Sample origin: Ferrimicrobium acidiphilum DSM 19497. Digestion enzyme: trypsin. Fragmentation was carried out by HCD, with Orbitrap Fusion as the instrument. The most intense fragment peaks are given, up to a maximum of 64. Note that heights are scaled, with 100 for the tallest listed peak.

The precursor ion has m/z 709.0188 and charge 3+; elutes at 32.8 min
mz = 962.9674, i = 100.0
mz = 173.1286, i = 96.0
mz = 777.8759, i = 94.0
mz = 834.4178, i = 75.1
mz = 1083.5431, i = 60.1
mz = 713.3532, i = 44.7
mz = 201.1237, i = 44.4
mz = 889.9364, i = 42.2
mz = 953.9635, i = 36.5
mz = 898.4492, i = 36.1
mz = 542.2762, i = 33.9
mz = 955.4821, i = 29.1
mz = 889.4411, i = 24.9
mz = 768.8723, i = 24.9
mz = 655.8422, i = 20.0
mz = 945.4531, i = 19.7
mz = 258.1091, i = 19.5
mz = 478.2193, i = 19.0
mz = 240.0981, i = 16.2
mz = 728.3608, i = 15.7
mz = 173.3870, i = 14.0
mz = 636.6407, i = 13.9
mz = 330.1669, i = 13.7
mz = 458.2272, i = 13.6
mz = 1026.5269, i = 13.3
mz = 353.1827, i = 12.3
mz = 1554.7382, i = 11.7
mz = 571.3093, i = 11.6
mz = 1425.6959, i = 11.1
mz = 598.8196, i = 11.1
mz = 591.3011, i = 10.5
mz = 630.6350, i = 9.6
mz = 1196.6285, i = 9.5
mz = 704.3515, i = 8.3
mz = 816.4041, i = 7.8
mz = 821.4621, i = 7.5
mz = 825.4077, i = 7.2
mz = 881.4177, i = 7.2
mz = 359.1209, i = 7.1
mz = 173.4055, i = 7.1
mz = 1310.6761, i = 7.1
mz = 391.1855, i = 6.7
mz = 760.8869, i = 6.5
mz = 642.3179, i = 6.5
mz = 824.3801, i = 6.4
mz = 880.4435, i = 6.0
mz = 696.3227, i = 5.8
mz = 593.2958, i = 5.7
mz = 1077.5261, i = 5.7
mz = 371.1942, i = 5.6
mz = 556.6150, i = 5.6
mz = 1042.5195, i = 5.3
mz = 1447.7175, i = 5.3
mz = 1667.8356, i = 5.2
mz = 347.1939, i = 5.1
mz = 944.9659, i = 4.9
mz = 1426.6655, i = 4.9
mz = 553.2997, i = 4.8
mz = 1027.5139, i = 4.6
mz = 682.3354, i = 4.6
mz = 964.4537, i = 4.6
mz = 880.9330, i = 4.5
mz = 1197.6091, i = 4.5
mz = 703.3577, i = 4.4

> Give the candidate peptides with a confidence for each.
TVEQLEDNLGAGGLHLSKDE, probability 99%

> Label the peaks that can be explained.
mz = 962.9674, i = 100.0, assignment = y18 2+
mz = 173.1286, i = 96.0, assignment = a2
mz = 777.8759, i = 94.0, assignment = y15 2+
mz = 834.4178, i = 75.1, assignment = y16 2+
mz = 1083.5431, i = 60.1, assignment = y11
mz = 713.3532, i = 44.7, assignment = y14 2+
mz = 201.1237, i = 44.4, assignment = b2
mz = 889.9364, i = 42.2, assignment = y17-NH3 2+
mz = 953.9635, i = 36.5, assignment = y18-H2O 2+
mz = 898.4492, i = 36.1, assignment = n/a
mz = 542.2762, i = 33.9, assignment = y11 2+
mz = 955.4821, i = 29.1, assignment = y9
mz = 889.4411, i = 24.9, assignment = y17-H2O 2+
mz = 768.8723, i = 24.9, assignment = y15-H2O 2+
mz = 655.8422, i = 20.0, assignment = y13 2+
mz = 945.4531, i = 19.7, assignment = n/a
mz = 258.1091, i = 19.5, assignment = int. EQ
mz = 478.2193, i = 19.0, assignment = y4
mz = 240.0981, i = 16.2, assignment = int. EQ-H2O
mz = 728.3608, i = 15.7, assignment = y6
mz = 173.3870, i = 14.0, assignment = n/a
mz = 636.6407, i = 13.9, assignment = n/a
mz = 330.1669, i = 13.7, assignment = b3
mz = 458.2272, i = 13.6, assignment = b4
mz = 1026.5269, i = 13.3, assignment = y10
mz = 353.1827, i = 12.3, assignment = int. EQL-H2O
mz = 1554.7382, i = 11.7, assignment = y15
mz = 571.3093, i = 11.6, assignment = b5
mz = 1425.6959, i = 11.1, assignment = y14
mz = 598.8196, i = 11.1, assignment = y12 2+
mz = 591.3011, i = 10.5, assignment = y5
mz = 630.6350, i = 9.6, assignment = n/a
mz = 1196.6285, i = 9.5, assignment = y12
mz = 704.3515, i = 8.3, assignment = y14-H2O 2+
mz = 816.4041, i = 7.8, assignment = n/a
mz = 821.4621, i = 7.5, assignment = n/a
mz = 825.4077, i = 7.2, assignment = y16-H2O 2+
mz = 881.4177, i = 7.2, assignment = n/a
mz = 359.1209, i = 7.1, assignment = int. EDN
mz = 173.4055, i = 7.1, assignment = n/a
mz = 1310.6761, i = 7.1, assignment = y13
mz = 391.1855, i = 6.7, assignment = y3
mz = 760.8869, i = 6.5, assignment = n/a
mz = 642.3179, i = 6.5, assignment = y18 3+
mz = 824.3801, i = 6.4, assignment = n/a
mz = 880.4435, i = 6.0, assignment = y8-H2O
mz = 696.3227, i = 5.8, assignment = n/a
mz = 593.2958, i = 5.7, assignment = n/a
mz = 1077.5261, i = 5.7, assignment = n/a
mz = 371.1942, i = 5.6, assignment = int. EQL
mz = 556.6150, i = 5.6, assignment = n/a
mz = 1042.5195, i = 5.3, assignment = b9
mz = 1447.7175, i = 5.3, assignment = n/a
mz = 1667.8356, i = 5.2, assignment = y16
mz = 347.1939, i = 5.1, assignment = n/a
mz = 944.9659, i = 4.9, assignment = n/a
mz = 1426.6655, i = 4.9, assignment = n/a
mz = 553.2997, i = 4.8, assignment = b5-H2O
mz = 1027.5139, i = 4.6, assignment = n/a
mz = 682.3354, i = 4.6, assignment = b6-H2O
mz = 964.4537, i = 4.6, assignment = n/a
mz = 880.9330, i = 4.5, assignment = n/a
mz = 1197.6091, i = 4.5, assignment = n/a
mz = 703.3577, i = 4.4, assignment = n/a